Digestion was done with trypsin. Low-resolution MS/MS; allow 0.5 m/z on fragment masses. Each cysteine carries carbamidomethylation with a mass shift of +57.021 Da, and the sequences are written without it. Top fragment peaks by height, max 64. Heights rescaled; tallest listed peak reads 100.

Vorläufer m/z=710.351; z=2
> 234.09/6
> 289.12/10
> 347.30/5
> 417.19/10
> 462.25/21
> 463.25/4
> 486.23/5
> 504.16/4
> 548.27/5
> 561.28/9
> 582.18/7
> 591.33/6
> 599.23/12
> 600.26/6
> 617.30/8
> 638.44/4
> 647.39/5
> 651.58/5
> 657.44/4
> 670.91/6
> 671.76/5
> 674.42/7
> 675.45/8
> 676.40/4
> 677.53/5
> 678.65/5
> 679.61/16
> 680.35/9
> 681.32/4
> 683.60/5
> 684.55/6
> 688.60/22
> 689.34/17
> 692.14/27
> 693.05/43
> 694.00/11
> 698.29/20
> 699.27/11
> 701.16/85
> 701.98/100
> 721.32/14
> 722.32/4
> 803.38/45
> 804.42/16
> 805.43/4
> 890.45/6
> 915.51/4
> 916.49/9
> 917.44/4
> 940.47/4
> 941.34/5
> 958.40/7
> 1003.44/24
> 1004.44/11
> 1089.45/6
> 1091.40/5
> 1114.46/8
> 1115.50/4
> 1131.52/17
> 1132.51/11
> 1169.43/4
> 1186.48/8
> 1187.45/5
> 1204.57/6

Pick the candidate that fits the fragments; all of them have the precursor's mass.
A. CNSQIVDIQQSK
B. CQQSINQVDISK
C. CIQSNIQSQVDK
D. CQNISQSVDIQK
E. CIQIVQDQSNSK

Option B.

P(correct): 99%
Assigned peaks: [(234.09, "y(2)"), (289.12, "b(2)"), (347.30, "y(3)"), (417.19, "b(3)"), (462.25, "y(4)"), (463.25, "y(4) 13C"), (486.23, "b(4)-H2O"), (504.16, "b(4)"), (561.28, "y(5)"), (599.23, "b(5)-H2O"), (617.30, "b(5)"), (689.34, "y(6)"), (701.16, "parent-H2O++"), (803.38, "y(7)"), (804.42, "y(7) 13C"), (916.49, "y(8)"), (917.44, "y(8) 13C"), (940.47, "b(8)-H2O"), (941.34, "b(8)-NH3"), (958.40, "b(8)"), (1003.44, "y(9)"), (1004.44, "y(9) 13C"), (1114.46, "y(10)-NH3"), (1115.50, "y(10)-NH3 13C"), (1131.52, "y(10)"), (1132.51, "y(10) 13C"), (1169.43, "b(10)-NH3"), (1186.48, "b(10)"), (1187.45, "b(10) 13C")]